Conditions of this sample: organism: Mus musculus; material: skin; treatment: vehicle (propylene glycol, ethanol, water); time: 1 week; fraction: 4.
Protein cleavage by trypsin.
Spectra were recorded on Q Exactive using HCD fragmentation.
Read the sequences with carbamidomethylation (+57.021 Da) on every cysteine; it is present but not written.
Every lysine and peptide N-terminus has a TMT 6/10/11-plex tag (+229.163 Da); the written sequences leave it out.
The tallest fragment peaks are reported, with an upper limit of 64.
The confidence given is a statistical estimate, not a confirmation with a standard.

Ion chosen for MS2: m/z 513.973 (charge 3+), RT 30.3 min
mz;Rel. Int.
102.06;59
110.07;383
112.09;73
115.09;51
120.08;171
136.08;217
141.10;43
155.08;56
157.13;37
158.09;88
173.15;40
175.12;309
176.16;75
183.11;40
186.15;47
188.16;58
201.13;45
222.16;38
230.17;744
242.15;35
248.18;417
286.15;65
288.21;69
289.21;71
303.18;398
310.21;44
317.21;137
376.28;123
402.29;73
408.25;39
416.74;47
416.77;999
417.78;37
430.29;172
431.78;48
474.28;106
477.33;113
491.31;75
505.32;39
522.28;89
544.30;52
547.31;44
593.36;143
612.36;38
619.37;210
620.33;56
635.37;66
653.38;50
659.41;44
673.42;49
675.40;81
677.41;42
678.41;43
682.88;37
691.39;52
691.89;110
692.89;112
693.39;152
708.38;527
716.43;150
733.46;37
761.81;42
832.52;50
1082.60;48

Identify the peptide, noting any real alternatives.
1. SLYN[+0.9840]VGGSKR - 99%

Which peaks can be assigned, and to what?
175.12 -> y1 +R, 310.21 -> y3²⁺ +SK, 733.46 -> y5 +GG, 832.52 -> y6 +V, 416.77 -> y6²⁺, 474.28 -> y7²⁺ +N[+0.9840], 612.36 -> y9²⁺ +LY, 317.21 -> b1 +S, 430.29 -> b2 +L, 593.36 -> b3 +Y, 708.38 -> b4 +N[+0.9840], 158.09 -> y1-NH3, 659.41 -> y4-NH3, 716.43 -> y5-NH3, 408.25 -> y6-NH3²⁺, 289.21 -> a1, 402.29 -> a2, 112.09 -> immonium R-NH3, 136.08 -> immonium Y, 230.17 -> cleaved tag